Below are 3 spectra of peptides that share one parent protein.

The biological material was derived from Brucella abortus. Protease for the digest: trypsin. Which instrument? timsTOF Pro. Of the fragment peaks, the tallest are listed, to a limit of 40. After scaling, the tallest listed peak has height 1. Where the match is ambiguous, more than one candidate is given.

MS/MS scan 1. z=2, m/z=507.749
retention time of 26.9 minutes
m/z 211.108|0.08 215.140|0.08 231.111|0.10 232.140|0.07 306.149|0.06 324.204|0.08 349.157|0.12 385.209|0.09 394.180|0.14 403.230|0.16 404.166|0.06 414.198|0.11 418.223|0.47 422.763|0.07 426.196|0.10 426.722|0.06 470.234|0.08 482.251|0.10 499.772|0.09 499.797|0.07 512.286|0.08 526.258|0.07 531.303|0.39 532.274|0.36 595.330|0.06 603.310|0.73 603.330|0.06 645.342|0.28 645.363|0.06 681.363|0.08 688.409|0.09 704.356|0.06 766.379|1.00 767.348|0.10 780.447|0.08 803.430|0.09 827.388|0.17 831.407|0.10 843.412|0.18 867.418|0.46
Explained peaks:
766.379,y6
603.310,y5
867.418,y7
532.274,y4
403.230,y3
394.180,b3-18
231.111,b2-18
Peptide call: FTYAELDR (prob. 99%)

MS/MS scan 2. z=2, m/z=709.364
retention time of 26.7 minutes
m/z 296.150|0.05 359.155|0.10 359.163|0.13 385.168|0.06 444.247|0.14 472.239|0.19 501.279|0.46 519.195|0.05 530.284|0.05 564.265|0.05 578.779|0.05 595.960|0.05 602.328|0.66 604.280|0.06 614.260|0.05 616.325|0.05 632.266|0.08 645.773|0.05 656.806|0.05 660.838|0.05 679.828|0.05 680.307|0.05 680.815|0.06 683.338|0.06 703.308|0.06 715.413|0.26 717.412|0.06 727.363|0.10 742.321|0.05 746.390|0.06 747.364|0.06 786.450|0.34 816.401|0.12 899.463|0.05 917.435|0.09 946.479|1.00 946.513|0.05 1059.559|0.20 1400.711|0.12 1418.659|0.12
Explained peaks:
946.479,y8
602.328,y5
501.279,y4
786.450,y7
715.413,y6
1059.559,y9
472.239,b5
444.247,a5
816.401,b8
359.155,b4
917.435,b9
632.266,b6
604.280,a6
703.308,b7
614.260,b6-18
530.284,y9^2
Peptide call: ASAEIC(+57.02)ALTPQTR (prob. 99%)

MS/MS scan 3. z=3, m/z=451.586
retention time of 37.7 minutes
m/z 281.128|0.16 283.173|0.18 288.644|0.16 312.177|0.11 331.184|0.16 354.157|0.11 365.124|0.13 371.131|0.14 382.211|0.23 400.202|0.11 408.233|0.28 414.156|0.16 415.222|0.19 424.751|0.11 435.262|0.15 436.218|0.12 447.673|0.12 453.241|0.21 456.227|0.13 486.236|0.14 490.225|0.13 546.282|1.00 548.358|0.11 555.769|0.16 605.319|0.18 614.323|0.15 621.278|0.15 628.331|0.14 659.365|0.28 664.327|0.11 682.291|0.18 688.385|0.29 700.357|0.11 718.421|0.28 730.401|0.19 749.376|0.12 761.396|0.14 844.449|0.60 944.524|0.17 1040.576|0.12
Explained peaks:
546.282,y4
844.449,y7
659.365,y5
382.211,int(APVN)
730.401,y6
1040.576,y9
312.177,y2
Peptide call: AGIAPVNALFSHR (prob. 99%)

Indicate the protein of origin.
EntE, 2,3-dihydroxybenzoate-AMP ligase (entE, Q57A67).

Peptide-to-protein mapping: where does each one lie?
FTYAELDR (51-58), AGIAPVNALFSHR (98-110), ASAEICALTPQTR (217-229).

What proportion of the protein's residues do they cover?
34 of its 539 residues (6%).